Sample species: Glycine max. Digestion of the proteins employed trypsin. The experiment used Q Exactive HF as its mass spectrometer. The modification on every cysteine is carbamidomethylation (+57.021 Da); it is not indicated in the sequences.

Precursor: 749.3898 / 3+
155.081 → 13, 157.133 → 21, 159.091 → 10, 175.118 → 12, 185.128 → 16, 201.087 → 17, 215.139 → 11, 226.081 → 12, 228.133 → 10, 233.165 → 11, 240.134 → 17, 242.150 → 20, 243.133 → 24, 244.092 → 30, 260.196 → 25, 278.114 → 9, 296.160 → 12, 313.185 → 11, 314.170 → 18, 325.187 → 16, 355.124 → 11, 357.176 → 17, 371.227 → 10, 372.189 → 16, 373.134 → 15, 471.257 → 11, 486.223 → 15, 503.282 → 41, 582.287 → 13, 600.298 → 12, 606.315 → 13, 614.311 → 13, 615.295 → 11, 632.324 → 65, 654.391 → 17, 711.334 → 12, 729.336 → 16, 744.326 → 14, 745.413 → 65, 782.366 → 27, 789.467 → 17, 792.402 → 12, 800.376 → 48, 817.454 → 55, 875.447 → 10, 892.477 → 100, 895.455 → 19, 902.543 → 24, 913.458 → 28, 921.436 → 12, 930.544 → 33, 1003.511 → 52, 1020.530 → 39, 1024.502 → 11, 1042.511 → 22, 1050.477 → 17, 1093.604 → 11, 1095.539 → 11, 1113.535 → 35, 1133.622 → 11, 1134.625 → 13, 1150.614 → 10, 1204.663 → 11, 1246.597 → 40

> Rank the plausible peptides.
1. EKNVEEAIEALQFLENEIK | 99%

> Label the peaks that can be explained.
mz,ion
892.477,y7
745.413,y6
632.324,y5
1003.511,y8-17
800.376,b7
503.282,y4
1020.530,y8
1113.535,b10
244.092,internal EN
913.458,b8
782.366,b7-18
260.196,y2
243.133,internal IE
1042.511,b9
157.133,internal AI-28
242.150,internal LQ
895.455,b8-18
314.170,internal EAI
240.134,b2-18
201.087,internal EA
357.176,internal LEN
372.189,b3
185.128,internal AI
729.336,b6
373.134,internal ENE
486.223,internal LENE
614.311,y5-18
582.287,b5-18
1134.625,y9 13C
600.298,b5
711.334,b6-18
296.160,internal EAI-18
226.081,internal EN-18
355.124,internal ENE-18
1024.502,b9-18
1133.622,y9
313.185,internal ALQ
1204.663,y10
471.257,b4
1095.539,b10-18
615.295,y5-17
215.139,internal IE-28
875.447,y7-17
371.227,y3-18

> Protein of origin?
glutathione transferase (GSTU30, Q9FQF0), residues 125 to 143; number of other genes with the same peptide: 1.